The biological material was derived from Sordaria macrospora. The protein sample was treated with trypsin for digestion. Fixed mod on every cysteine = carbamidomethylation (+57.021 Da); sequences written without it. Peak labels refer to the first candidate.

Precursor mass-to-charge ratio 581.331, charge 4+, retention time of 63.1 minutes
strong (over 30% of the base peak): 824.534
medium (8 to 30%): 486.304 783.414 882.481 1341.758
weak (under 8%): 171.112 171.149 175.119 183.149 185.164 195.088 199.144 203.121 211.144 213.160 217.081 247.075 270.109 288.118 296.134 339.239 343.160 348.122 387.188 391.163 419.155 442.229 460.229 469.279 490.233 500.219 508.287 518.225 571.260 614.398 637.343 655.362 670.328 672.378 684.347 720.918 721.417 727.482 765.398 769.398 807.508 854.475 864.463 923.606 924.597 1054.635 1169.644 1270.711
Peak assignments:
* 171.112 = int VA
* 171.149 = int VV-28
* 175.119 = y1
* 183.149 = int PI-28
* 185.164 = a2
* 195.088 = int GH
* 199.144 = int VV
* 211.144 = int PI
* 213.160 = b2
* 217.081 = int TD
* 247.075 = int DM
* 270.109 = int ATD-18
* 288.118 = int ATD
* 296.134 = int GHT
* 339.239 = int PIK
* 348.122 = int TDM
* 387.188 = int VATD
* 469.279 = y4-17
* 486.304 = y4
* 508.287 = b5
* 614.398 = y5
* 637.343 = b6-18
* 655.362 = b6
* 720.918 = y13^2
* 727.482 = y6
* 765.398 = b7-18
* 783.414 = b7
* 807.508 = y7-17
* 824.534 = y7
* 882.481 = b8
* 923.606 = y8
* 1054.635 = y9
* 1270.711 = y11
* 1341.758 = y12
Ranking:
1. LVGHTFQVVATDMVPIKPITR [99%]
Modifications: none; Molecular formula: C106H176N28O28S; Theoretical neutral mass: 2321.2930 Da; Bond coverage: 14 of 20; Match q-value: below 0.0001; Protein match: laccase (SMACR_08663, A0A8S8ZMV0); Location: 167-187; Organism: Sordaria macrospora; Observed mass: 2321.295 Da; Specificity: one end was not made by the enzyme; Order not fixed by the main ion series: L1-V2, G3-T5, T11-D12, P18-T20